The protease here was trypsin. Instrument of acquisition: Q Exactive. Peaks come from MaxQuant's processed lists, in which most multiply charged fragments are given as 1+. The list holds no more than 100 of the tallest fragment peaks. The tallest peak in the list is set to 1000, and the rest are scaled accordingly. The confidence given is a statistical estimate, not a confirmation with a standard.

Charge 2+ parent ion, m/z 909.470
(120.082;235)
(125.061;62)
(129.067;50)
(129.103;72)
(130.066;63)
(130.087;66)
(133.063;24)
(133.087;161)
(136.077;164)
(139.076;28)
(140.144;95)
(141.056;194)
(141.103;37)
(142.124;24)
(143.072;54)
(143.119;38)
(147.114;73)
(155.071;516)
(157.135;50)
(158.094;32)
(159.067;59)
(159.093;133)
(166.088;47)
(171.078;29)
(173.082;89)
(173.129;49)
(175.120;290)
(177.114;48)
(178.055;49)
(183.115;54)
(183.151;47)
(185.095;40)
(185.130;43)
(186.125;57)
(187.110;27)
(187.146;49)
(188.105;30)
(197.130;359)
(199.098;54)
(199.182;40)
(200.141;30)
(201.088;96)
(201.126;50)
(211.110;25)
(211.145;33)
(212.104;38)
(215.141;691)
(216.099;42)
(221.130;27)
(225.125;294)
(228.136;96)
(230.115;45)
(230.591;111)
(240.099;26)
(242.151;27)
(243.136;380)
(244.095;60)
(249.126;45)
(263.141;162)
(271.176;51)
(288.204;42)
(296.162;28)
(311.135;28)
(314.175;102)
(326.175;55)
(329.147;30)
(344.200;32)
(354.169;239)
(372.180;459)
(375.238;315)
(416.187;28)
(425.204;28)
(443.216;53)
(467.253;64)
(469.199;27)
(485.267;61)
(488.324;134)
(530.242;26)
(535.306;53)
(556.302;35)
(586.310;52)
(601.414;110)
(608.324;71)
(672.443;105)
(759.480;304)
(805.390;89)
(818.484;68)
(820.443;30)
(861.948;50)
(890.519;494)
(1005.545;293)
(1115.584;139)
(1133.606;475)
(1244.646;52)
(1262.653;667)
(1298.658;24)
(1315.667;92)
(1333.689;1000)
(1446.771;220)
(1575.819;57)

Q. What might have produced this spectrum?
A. EIEIAEQDMSALISLR - 99%

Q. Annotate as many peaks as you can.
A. y12 = 1333.689, a2 = 215.141, y11 = 1262.653, y8 = 890.519, y10 = 1133.606, b3 = 372.180, b2 = 243.136, y3 = 375.238, y7 = 759.480, b2-H2O = 225.125, y9 = 1005.545, y1 = 175.120, b3-H2O = 354.169, y13 = 1446.771, y4 = 488.324, y5 = 601.414, y6 = 672.443, int. EIA = 314.175, int. AE = 201.088, y12-H2O = 1315.667, b4-H2O = 467.253, b4 = 485.267, int. QD = 244.095, y14 = 1575.819, int. IS-H2O = 183.115, int. EIAE = 443.216, y11-H2O = 1244.646, y2-NH3 = 271.176, int. IS = 201.126, int. IA-CO = 157.135, int. IS-CO = 173.129, int. IA = 185.130, int. QD-CO = 216.099, y2 = 288.204, b5 = 556.302, y1-NH3 = 158.094, int. AEQ = 329.147, int. EIA-H2O = 296.162, int. AEQ-H2O = 311.135

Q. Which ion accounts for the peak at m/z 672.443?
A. At m/z 672.443: y6, corresponding to the last 6 residues (ALISLR), charge 1+.

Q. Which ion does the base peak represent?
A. The annotation at m/z 1333.689 is y12, which stands for the last 12 residues (AEQDMSALISLR), charge 1+.

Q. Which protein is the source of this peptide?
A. S-adenosylhomocysteine hydrolase-like protein 1 (AHCYL1, O43865), residues 119 to 134.

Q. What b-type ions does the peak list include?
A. b2, b3, b4 and b5.